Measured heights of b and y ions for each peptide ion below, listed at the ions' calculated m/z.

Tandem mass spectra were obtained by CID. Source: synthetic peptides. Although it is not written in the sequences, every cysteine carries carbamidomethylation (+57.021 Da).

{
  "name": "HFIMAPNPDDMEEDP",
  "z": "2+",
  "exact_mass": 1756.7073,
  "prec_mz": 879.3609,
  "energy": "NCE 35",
  "peaks": [[285.135, 31, "b2"], [360.140, 26, "y3"], [398.219, 144, "b3"], [406.200, 8, "b7 2+"], [489.183, 33, "y4"], [529.259, 375, "b4"], [600.296, 434, "b5"], [620.223, 84, "y5"], [635.273, 10, "b11 2+"], [697.349, 42, "b6"], [699.794, 32, "b12 2+"], [735.250, 33, "y6"], [764.316, 117, "b13 2+"], [811.392, 607, "b7"], [821.829, 1000, "b14 2+"], [850.277, 45, "y7"], [908.445, 13, "b8"], [947.330, 299, "y8"], [1023.472, 113, "b9"], [1061.373, 20, "y9"], [1138.499, 137, "b10"], [1158.426, 381, "y10"], [1229.463, 287, "y11"], [1269.539, 187, "b11"], [1360.503, 88, "y12"], [1398.582, 163, "b12"], [1473.587, 5, "y13"], [1527.624, 265, "b13"], [1642.651, 248, "b14"]]
}

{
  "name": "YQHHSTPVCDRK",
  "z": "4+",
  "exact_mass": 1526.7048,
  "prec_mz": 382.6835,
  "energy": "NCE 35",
  "peaks": [[147.113, 12, "y1"], [152.111, 536, "y2 2+"], [189.421, 55, "b4 3+"], [209.624, 106, "y3 2+"], [215.098, 16, "b3 2+"], [252.114, 50, "b6 3+"], [258.802, 56, "y6 3+"], [283.627, 220, "b4 2+"], [284.465, 8, "b7 3+"], [289.639, 172, "y4 2+"], [292.129, 226, "b2"], [292.485, 226, "y7 3+"], [303.214, 166, "y2"], [317.487, 56, "b8 3+"], [327.143, 114, "b5 2+"], [339.174, 120, "y5 2+"], [367.182, 473, "y9 3+"], [377.667, 279, "b6 2+"], [387.700, 311, "y6 2+"], [409.173, 84, "b10 3+"], [412.868, 1000, "y10 3+"], [418.241, 663, "y3"], [429.188, 333, "b3"], [438.224, 239, "y7 2+"], [455.554, 589, "y11 3+"], [475.728, 241, "b8 2+"], [481.740, 204, "y8 2+"], [550.269, 120, "y9 2+"], [555.743, 7, "b9 2+"], [566.247, 74, "b4"], [578.271, 339, "y4"], [613.256, 284, "b10 2+"], [618.799, 14, "y10 2+"], [754.327, 23, "b6"], [774.393, 8, "y6"]]
}

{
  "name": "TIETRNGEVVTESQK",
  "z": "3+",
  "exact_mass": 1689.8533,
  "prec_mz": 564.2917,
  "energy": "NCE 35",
  "peaks": [[215.139, 67, "b2"], [246.127, 8, "y4 2+"], [275.171, 18, "y2"], [296.650, 13, "y5 2+"], [301.169, 16, "b5 2+"], [344.182, 19, "b3"], [346.185, 86, "y6 2+"], [358.190, 13, "b6 2+"], [362.203, 39, "y3"], [386.701, 18, "b7 2+"], [395.719, 38, "y7 2+"], [445.229, 13, "b4"], [451.222, 98, "b8 2+"], [460.240, 13, "y8 2+"], [488.751, 25, "y9 2+"], [491.246, 148, "y4"], [500.757, 138, "b9 2+"], [545.772, 61, "y10 2+"], [550.291, 156, "b10 2+"], [592.294, 166, "y5"], [600.815, 35, "b11 2+"], [601.330, 24, "b5"], [623.823, 22, "y11 2+"], [665.336, 263, "b12 2+"], [674.347, 70, "y12 2+"], [691.362, 160, "y6"], [708.852, 13, "b13 2+"], [738.868, 1000, "y13 2+"], [772.395, 97, "b7"], [772.881, 97, "b14 2+"], [790.430, 86, "y7"], [795.410, 24, "y14 2+"], [901.437, 51, "b8"], [919.473, 5, "y8"], [1000.506, 45, "b9"], [1090.537, 1, "y10"], [1099.574, 6, "b10"], [1200.622, 1, "b11"]]
}

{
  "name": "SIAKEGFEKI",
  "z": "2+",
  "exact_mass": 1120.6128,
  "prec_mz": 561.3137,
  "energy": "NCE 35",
  "peaks": [[201.123, 252, "b2"], [260.197, 165, "y2"], [265.153, 5, "b5 2+"], [272.160, 53, "b3"], [293.663, 3, "b6 2+"], [297.168, 11, "y5 2+"], [367.198, 5, "b7 2+"], [389.239, 71, "y3"], [400.255, 73, "b4"], [425.737, 67, "y7 2+"], [461.256, 1000, "y8 2+"], [495.766, 435, "b9 2+"], [517.798, 298, "y9 2+"], [529.298, 382, "b5"], [536.308, 120, "y4"], [586.320, 40, "b6"], [593.329, 186, "y5"], [722.372, 312, "y6"], [733.388, 120, "b7"], [850.467, 190, "y7"], [862.430, 602, "b8"], [921.504, 705, "y8"], [990.525, 161, "b9"]]
}

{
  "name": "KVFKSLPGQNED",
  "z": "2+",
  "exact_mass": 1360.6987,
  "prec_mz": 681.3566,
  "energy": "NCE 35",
  "peaks": [[228.171, 16, "b2"], [263.087, 4, "y2"], [352.229, 4, "b6 2+"], [375.239, 39, "b3"], [377.130, 32, "y3"], [429.266, 17, "b8 2+"], [493.295, 13, "b9 2+"], [494.241, 1, "y9 2+"], [503.334, 123, "b4"], [505.189, 12, "y4"], [550.317, 66, "b10 2+"], [562.210, 20, "y5"], [567.775, 6, "y10 2+"], [590.366, 26, "b5"], [614.838, 260, "b11 2+"], [617.309, 18, "y11 2+"], [659.263, 1000, "y6"], [703.450, 545, "b6"], [772.347, 84, "y7"], [800.503, 53, "b7"], [857.524, 25, "b8"], [859.379, 45, "y8"], [985.583, 120, "b9"], [987.474, 54, "y9"], [1099.626, 20, "b10"], [1134.543, 131, "y10"], [1228.668, 1, "b11"], [1233.611, 74, "y11"]]
}

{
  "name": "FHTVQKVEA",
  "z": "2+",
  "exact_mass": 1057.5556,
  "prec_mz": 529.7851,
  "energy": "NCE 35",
  "peaks": [[219.098, 54, "y2"], [243.129, 1, "b4 2+"], [285.135, 1000, "b2"], [318.166, 39, "y3"], [337.198, 1, "y6 2+"], [371.206, 14, "b6 2+"], [386.182, 130, "b3"], [387.721, 23, "y7 2+"], [446.261, 79, "y4"], [485.251, 752, "b4"], [485.261, 752, "b8 2+"], [574.320, 92, "y5"], [613.309, 105, "b5"], [673.388, 281, "y6"], [741.404, 82, "b6"], [774.436, 796, "y7"], [840.473, 201, "b7"], [911.495, 2, "y8"], [969.515, 7, "b8"]]
}